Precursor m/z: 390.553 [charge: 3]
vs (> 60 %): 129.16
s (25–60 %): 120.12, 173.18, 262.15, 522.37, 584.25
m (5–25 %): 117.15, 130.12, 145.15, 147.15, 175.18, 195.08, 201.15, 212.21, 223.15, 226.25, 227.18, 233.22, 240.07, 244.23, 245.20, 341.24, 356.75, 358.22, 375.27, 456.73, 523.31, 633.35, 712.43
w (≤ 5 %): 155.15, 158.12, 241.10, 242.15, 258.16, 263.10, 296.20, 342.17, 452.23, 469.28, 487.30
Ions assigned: 147.15 y1, 244.23 y2, 358.22 y3, 487.30 y4, 584.25 y5, 712.43 y6, 356.75 y6^2+, 456.73 y8^2+, 145.15 b2, 258.16 b3, 173.18 b4^2+, 129.16 y1-H2O, 226.25 y2-H2O, 227.18 y2-NH3, 341.24 y3-NH3, 469.28 y4-H2O, 240.07 b3-H2O, 117.15 a2
Candidate peptides:
  GSLSLKPENPK (0.99)
Molecular formula: C51H88N14O17; Theoretical neutral mass: 1168.6452 Da; Explained intensity: 59%; Bond coverage: 9 of 10; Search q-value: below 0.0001; From protein: Uncharacterized protein (AB1Y20_012916, A0AB34IMQ0); Species: Prymnesium parvum; Precursor neutral mass: 1168.637 Da; Order taken from the database: G1-S2

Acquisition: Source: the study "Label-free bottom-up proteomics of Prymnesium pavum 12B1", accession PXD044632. The sample derives from Prymnesium parvum. The sample: strain: 12B1; material: lyophilized cell pellet; extract: tryptic peptides (urea/SDS lysate). Enzyme: trypsin. Data were collected with HCD fragmentation on Orbitrap Fusion. Low-resolution MS/MS; allow 0.5 m/z on fragment masses.